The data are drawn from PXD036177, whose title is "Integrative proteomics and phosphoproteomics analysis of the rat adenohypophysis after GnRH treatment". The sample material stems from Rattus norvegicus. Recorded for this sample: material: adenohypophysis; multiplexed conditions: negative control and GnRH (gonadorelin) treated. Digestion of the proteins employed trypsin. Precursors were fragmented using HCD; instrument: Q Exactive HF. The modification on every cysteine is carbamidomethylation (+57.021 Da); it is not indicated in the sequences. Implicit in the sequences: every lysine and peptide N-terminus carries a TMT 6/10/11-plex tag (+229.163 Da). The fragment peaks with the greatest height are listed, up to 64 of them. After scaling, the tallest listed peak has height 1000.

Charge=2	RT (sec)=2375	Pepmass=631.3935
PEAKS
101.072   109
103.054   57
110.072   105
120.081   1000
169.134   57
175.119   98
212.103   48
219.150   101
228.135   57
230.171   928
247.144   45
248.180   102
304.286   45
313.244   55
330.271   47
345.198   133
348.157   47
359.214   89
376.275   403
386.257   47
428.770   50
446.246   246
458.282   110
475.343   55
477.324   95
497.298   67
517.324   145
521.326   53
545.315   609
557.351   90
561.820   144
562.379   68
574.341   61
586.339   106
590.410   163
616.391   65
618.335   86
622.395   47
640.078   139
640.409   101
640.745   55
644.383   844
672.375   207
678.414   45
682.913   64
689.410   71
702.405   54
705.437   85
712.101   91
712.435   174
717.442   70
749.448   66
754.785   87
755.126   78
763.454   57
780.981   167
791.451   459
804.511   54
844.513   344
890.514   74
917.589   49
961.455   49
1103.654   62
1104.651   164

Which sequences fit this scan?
{"DLVDITK": "very strong, 99%"}

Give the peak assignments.
230.171 cleaved tag | 345.198 b1 | 376.275 y1 | 458.282 b2 | 477.324 y2 | 557.351 b3 | 590.410 y3 | 672.375 b4 | 705.437 y4 | 804.511 y5 | 917.589 y6
Likely also present: ESVVFVQTDKPVYKPGQSVK, 5+, precursor 631.18. Ions: 446.246 b2 | 475.343 y2 | 545.315 b3 | 562.379 y3 | 644.383 b4 | 791.451 b5 | 844.513 y6